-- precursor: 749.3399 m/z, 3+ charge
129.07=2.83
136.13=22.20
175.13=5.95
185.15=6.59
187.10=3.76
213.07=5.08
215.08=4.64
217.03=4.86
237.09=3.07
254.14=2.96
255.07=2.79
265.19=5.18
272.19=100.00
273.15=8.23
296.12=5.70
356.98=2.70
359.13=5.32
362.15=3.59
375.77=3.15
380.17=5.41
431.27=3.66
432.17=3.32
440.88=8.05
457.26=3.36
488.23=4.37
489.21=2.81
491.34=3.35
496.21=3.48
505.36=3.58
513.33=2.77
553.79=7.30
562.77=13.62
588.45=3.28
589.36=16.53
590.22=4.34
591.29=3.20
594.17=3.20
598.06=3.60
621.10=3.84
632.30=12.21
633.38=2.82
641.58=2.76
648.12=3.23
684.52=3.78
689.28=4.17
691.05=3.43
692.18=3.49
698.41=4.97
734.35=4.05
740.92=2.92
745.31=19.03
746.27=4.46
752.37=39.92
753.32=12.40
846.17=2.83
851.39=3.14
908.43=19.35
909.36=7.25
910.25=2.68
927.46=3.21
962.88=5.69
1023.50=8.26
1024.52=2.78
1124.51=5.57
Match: AERC[Carbamidomethyl]DIYTDVDGVYTTDPR [very strong, 99%]
Mods: carbamidomethylation on C4
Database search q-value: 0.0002
Peak identities: 175.13 y1, 272.19 y2, 488.23 y4, 589.36 y5, 752.37 y6, 851.39 y7, 632.30 b5, 745.31 b6, 1124.51 b9, 562.77 b9(2+), 698.41 b12(2+), 254.14 y2-H2O, 734.35 y6-H2O, 908.43 y8 or b7, 1023.50 y9 or y17(2+), 136.13 Imm-Y, 590.22 y5 M+1, 633.38 b5 M+1, 746.27 b6 M+1, 753.32 y6 M+1

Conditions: Organisms in this study: Rhizobium sp. Leaf68 and Sphingomonas sp. Leaf257. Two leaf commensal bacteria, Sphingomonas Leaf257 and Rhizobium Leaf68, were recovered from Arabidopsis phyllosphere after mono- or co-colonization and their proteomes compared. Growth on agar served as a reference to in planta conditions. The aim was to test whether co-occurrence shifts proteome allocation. Cell pellets lysed in urea with sonication, reduced, alkylated, trypsin digested, C18 desalted; analysed by nanoUPLC on Orbitrap Fusion Tribrid, 3% ACN/0.1% FA resolubilization. Peptides were produced with trypsin as the protease. Instrument and fragmentation method: Orbitrap Fusion, HCD. Fragment masses are of low resolution, good to about 0.5 m/z.